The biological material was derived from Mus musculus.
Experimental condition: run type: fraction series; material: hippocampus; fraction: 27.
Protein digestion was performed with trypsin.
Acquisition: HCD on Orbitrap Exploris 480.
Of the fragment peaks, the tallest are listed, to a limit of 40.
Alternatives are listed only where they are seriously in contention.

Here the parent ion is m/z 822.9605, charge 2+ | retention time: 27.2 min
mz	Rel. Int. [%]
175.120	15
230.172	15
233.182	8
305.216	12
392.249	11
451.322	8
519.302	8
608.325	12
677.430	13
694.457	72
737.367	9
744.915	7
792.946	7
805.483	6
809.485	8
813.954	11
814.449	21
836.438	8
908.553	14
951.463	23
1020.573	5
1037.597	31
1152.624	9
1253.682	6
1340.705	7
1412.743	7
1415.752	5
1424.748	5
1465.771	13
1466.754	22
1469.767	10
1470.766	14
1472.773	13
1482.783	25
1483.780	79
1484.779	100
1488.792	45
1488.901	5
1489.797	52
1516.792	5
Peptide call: (tmtpro)-STDEVDSK(tmtpro)R, 0.99
Mods: a TMTpro tag on the N-terminus and a TMTpro tag on K8; Calculated monoisotopic mass: 1643.8976 Da; Precursor mass error: +5.4 ppm; Bonds covered: 7 of 8; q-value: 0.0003; Source protein: Spectrin beta chain, non-erythrocytic 1 (Sptbn1, Q62261); Protein positions: 1452-1460; Species: Mus musculus; Neutral mass: 1643.906 Da
Peak identities:
175.120,y1
694.457,y3
809.485,y4
908.553,y5
1037.597,y6
519.302,y6++
1152.624,y7
1253.682,y8
392.249,b1
608.325,b3
737.367,b4
836.438,b5
951.463,b6
677.430,y3-NH3
1020.573,y6-NH3
813.954,precursor-H2O++
814.449,precursor-NH3++
305.216,tag ion